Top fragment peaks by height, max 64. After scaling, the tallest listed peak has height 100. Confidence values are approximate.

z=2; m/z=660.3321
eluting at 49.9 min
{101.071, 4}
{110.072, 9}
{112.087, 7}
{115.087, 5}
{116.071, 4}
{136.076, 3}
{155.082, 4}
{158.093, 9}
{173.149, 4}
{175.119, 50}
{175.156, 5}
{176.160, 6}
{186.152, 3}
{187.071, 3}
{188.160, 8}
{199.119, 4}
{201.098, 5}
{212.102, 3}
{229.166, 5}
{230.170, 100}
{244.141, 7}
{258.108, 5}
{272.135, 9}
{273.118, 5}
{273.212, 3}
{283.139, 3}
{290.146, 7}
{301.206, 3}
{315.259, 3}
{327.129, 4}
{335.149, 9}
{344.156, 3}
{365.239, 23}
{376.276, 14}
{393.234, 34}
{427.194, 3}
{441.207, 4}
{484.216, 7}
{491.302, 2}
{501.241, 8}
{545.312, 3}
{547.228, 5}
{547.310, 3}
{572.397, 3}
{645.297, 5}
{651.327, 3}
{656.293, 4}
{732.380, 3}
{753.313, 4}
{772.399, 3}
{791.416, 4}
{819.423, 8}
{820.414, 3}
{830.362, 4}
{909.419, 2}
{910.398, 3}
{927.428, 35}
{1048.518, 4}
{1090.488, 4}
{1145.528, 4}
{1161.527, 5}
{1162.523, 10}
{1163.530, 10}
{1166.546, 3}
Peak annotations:
175.119: y_1
290.146: y_2
501.241: y_5
645.297: y_7
830.362: y_9
927.428: y_10
393.234: b_1
547.310: b_3
732.380: b_5
819.423: b_6
1145.528: b_10
158.093: y_1-NH3
272.135: y_2-H2O
273.118: y_2-NH3
484.216: y_5-NH3
909.419: y_10-H2O
910.398: y_10-NH3
365.239: a_1
651.327: parent-H2O++
155.082: int PG
212.102: int PGG
283.139: int PGQ
327.129: int PGGN(+0.98)
427.194: int PGQGS
101.071: imm Q
112.087: imm R-NH3
136.076: imm Y
230.170: intact tag
First choice: (+229.16)-YPGQGSPGGN(+0.98)R (0.99)
Theoretical neutral mass: 1318.6469 Da
Backbone bonds with an ion: 8 of 10
Observed mass: 1318.650 Da
Residues whose order the peaks leave open: P7-G9

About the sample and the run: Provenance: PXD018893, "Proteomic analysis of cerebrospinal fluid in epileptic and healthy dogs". Derived from Canis lupus familiaris. Conditions of this sample: material: cerebrospinal fluid. Protein cleavage by trypsin. The spectra were recorded on Q Exactive Plus.